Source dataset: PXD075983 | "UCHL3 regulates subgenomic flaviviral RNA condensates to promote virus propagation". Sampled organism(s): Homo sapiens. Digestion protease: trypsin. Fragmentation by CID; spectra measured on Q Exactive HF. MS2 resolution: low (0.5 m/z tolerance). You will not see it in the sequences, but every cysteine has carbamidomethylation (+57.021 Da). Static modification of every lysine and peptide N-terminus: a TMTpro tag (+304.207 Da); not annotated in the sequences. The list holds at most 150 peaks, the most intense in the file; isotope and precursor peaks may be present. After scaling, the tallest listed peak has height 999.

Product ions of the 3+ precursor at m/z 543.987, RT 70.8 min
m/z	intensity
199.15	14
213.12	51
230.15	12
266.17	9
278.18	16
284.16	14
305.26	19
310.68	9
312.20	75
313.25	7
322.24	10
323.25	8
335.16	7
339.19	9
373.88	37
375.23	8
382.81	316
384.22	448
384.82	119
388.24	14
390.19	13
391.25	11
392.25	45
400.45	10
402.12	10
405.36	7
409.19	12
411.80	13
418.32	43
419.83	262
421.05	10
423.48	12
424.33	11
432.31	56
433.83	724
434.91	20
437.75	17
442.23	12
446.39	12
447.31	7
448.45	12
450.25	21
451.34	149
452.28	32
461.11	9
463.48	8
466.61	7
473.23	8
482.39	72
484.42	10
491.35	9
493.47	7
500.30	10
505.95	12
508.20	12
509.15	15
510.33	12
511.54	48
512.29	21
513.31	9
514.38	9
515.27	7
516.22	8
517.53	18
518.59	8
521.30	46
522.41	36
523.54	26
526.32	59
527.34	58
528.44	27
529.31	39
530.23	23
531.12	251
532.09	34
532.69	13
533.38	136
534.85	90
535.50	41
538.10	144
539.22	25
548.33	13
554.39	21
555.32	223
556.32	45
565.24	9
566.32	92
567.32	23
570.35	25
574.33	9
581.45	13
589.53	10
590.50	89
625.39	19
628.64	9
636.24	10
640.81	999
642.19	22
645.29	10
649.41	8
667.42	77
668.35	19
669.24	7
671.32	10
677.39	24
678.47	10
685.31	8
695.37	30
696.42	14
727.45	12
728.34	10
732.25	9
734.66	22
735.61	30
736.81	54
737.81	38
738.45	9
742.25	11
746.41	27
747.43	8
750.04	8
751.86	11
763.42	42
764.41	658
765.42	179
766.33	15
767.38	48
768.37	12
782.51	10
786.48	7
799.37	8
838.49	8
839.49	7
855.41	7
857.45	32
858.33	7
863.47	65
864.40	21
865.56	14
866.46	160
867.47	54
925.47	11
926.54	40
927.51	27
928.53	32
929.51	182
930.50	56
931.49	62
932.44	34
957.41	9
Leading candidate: LHPDVPTDK (prob. 0.99)
Formula: C61[13C]14H122N14[15N]4O21
Calculated monoisotopic mass: 1628.9383 Da
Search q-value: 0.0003
Protein: BCL-6 corepressor (BCOR, Q6W2J9)
Taxon: Homo sapiens
Precursor neutral mass: 1628.939 Da
Ion assignments: 382.81 = y(4)^2; 384.22 = b(4)^2; 418.32 = b(1); 432.31 = y(5)^2; 433.83 = b(5)^2; 451.34 = y(1); 452.28 = y(1) isotope; 482.39 = b(6)^2; 555.32 = b(2); 556.32 = b(2) isotope; 566.32 = y(2); 567.32 = y(2) isotope; 590.50 = b(8)^2; 667.42 = y(3); 668.35 = y(3) isotope; 764.41 = y(4); 765.42 = y(4) isotope; 767.38 = b(4); 768.37 = b(4) isotope; 863.47 = y(5); 864.40 = y(5) isotope; 866.46 = b(5); 867.47 = b(5) isotope